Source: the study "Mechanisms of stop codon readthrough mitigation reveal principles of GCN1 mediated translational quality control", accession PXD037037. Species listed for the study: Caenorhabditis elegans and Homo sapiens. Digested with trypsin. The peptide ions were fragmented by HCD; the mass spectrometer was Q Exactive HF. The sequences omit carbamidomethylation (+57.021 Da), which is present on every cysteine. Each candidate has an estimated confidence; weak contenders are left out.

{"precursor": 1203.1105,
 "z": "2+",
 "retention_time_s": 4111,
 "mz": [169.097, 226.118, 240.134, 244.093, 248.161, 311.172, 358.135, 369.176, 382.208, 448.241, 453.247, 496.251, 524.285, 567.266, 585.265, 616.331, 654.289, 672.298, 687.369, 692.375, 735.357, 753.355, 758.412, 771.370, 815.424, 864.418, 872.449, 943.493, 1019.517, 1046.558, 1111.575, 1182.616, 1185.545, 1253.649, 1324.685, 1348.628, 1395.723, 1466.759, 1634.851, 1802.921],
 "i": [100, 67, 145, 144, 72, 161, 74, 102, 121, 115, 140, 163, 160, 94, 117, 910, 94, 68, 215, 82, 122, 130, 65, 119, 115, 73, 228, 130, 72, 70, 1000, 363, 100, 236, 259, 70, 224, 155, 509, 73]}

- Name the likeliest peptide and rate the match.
  VSSGAGSGPAPAAAAAAPAAGGAAPAAETK
Confidence: firm

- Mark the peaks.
  b2-H2O (169.097); int(GPA) (226.118); int(APA) (240.134); y2 (248.161); int(APAA) (311.172); int(PAAE) (369.176); int(PAAAA) (382.208); y4 (448.241); int(PAAAAA) (453.247); b8-H2O (585.265); y6 (616.331); y7 (687.369); b10-H2O (753.355); y8 (758.412); b10 (771.370); y9 (815.424); y10 (872.449); y11 (943.493); y13 (1111.575); y14 (1182.616); y15 (1253.649); y16 (1324.685); y17 (1395.723); y18 (1466.759); y20 (1634.851); y22 (1802.921)

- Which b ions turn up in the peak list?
  b10.

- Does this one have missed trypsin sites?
  No missed cleavages.

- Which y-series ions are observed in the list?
  y2, y4, y6, y7, y8, y9, y10, y11, y13, y14, y15, y16, y17, y18, y20 and y22.